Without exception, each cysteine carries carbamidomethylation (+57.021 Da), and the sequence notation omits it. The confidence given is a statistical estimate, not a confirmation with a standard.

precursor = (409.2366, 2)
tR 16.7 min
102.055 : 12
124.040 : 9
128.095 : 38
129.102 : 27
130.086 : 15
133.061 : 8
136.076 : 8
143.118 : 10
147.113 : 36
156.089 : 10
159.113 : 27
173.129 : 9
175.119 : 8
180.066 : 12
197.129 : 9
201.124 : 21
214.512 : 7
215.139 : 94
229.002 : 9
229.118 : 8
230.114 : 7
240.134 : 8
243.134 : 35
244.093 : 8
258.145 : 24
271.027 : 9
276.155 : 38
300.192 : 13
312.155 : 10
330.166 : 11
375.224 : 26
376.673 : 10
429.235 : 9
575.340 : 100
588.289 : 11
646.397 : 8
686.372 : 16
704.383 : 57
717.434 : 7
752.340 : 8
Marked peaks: 575.340 [y5] | 215.139 [a2] | 704.383 [y6] | 276.155 [y2] | 147.113 [y1] | 243.134 [b2] | 129.102 [y1-H2O] | 375.224 [y3] | 258.145 [y2-H2O] | 201.124 [int. SL] | 686.372 [y6-H2O] | 130.086 [y1-NH3] | 300.192 [int. SLV] | 102.055 [Imm-E] | 330.166 [b3] | 312.155 [b3-H2O] | 429.235 [int. ESLV] | 173.129 [int. SL-CO] | 229.118 [int. VE]
Candidates, best first: {"LESLVEK": "99%"}
Formula: C36H64N8O13 | Monoisotopic mass: 816.4593 Da | Precursor mass error: -0.8 ppm | Explained intensity: 71% | Bonds covered: 6 of 6 | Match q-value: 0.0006

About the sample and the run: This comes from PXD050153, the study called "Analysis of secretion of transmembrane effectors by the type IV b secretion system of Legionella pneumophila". Species sampled: Legionella pneumophila. Proteins were cut into peptides with trypsin. The fragmentation method was HCD, and the measurements were made on Q Exactive.